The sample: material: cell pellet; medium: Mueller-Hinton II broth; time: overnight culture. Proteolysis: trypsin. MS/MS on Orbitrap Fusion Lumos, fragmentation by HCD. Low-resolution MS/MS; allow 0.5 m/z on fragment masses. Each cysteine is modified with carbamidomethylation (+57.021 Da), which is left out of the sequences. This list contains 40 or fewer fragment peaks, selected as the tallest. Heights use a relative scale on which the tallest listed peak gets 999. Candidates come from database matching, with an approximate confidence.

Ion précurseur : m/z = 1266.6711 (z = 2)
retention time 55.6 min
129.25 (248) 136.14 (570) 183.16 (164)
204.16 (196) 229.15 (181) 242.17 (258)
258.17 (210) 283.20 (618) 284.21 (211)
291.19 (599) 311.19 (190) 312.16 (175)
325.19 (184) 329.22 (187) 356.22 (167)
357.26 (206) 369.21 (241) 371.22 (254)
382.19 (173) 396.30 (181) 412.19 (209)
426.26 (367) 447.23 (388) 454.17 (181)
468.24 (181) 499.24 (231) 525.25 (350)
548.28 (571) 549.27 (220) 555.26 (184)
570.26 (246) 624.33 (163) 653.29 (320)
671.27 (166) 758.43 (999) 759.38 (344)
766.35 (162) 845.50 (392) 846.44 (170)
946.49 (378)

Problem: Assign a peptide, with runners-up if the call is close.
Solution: AAVEQATINLQYANVTSPITGVSGK (99%)

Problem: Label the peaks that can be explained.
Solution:
- 204.16: y2
- 291.19: y3
- 447.23: y5
- 548.28: y6
- 758.43: y8
- 845.50: y9
- 946.49: y10
- 242.17: b3
- 371.22: b4
- 499.24: b5
- 570.26: b6
- 671.27: b7
- 653.29: b7-H2O
- 766.35: b8-H2O
- 136.14: Y immonium
- 549.27: y6 M+1
- 759.38: y8 M+1
- 846.44: y9 M+1

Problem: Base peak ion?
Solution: The peak at m/z 758.43 is the ion y8, which here means the last 8 residues (PITGVSGK), charge 1+.

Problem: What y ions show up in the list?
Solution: y2, y3, y5, y6, y8, y9 and y10.